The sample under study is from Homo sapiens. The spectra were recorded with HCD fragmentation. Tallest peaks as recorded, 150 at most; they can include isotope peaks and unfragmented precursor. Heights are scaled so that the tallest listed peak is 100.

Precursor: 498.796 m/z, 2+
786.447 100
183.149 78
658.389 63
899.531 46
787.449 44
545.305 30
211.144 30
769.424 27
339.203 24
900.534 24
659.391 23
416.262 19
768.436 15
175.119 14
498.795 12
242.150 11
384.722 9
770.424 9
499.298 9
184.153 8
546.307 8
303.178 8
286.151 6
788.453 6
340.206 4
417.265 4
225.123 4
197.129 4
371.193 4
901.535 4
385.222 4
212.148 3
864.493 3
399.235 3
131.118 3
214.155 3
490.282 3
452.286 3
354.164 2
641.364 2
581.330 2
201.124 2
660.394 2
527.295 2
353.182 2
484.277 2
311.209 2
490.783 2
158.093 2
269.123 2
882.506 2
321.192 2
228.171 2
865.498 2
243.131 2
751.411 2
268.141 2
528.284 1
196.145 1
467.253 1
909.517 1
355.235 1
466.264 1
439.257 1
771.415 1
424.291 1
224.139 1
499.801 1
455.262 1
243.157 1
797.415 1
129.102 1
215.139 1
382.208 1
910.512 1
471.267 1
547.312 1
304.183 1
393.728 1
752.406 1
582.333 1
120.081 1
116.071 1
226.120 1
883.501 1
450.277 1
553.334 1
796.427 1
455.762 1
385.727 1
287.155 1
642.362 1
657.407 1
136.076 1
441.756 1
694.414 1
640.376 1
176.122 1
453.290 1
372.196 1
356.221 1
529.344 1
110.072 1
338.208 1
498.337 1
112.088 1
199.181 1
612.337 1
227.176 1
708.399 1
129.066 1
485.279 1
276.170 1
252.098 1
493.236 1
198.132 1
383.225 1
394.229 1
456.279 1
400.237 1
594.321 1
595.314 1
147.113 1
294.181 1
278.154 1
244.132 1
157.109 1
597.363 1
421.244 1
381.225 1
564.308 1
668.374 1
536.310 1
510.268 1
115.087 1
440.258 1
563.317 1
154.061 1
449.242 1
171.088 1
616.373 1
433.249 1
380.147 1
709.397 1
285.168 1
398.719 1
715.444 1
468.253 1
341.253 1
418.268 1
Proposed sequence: PLQLEIQR, probability 0.99
Modified residues: none; Explained intensity: 91%; Bonds covered: 7 of 7; Protein match: Cell cycle and apoptosis regulator protein 2 (CCAR2, Q8N163); Species: Homo sapiens; Neutral mass: 995.577 Da
Fragment assignments: 112.088 is immonium R-NH3, 157.109 is y1-H2O, 158.093 is y1-NH3, 175.119 is y1, 176.122 is y1 M+1, 183.149 is a2, 184.153 is a2 M+1, 211.144 is b2, 212.148 is b2 M+1, 214.155 is internal LQ-CO, 242.150 is internal LQ, 285.168 is y2-H2O, 286.151 is y2-NH3, 287.155 is y2-NH3 M+1, 303.178 is y2, 304.183 is y2 M+1, 311.209 is a3, 321.192 is b3-H2O, 338.208 is internal LEI-H2O, 339.203 is b3, 340.206 is b3 M+1, 353.182 is internal QLE-H2O, 355.235 is internal LQL, 356.221 is internal LEI, 371.193 is internal QLE, 372.196 is internal QLE M+1, 384.722 is y6-H2O²⁺, 385.222 is y6-H2O²⁺ M+1, 385.727 is y6-H2O²⁺ M+2, 393.728 is y6²⁺, 394.229 is y6²⁺ M+1, 399.235 is y3-NH3, 400.237 is y3-NH3 M+1, 416.262 is y3, 417.265 is y3 M+1, 418.268 is y3 M+2, 424.291 is a4, 441.756 is y7-NH3²⁺, 452.286 is b4, 453.290 is b4 M+1, 484.277 is internal LQLE, 485.279 is internal LQLE M+1, 490.282 is parent-NH3²⁺, 490.783 is parent-NH3²⁺ M+1, 498.795 is parent²⁺, 499.298 is parent²⁺ M+1, 499.801 is parent²⁺ M+2, 527.295 is y4-H2O, 545.305 is y4, 546.307 is y4 M+1, 547.312 is y4 M+2, 553.334 is a5, 563.317 is b5-H2O, 564.308 is b5-NH3, 581.330 is b5, 582.333 is b5 M+1, 640.376 is y5-H2O, 641.364 is y5-NH3, 642.362 is y5-NH3 M+1, 658.389 is y5, 659.391 is y5 M+1, 660.394 is y5 M+2, 694.414 is b6, 768.436 is y6-H2O, 769.424 is y6-NH3, 770.424 is y6-NH3 M+1, 786.447 is y6, 787.449 is y6 M+1, 788.453 is y6 M+2, 882.506 is y7-NH3, 899.531 is y7, 900.534 is y7 M+1, 901.535 is y7 M+2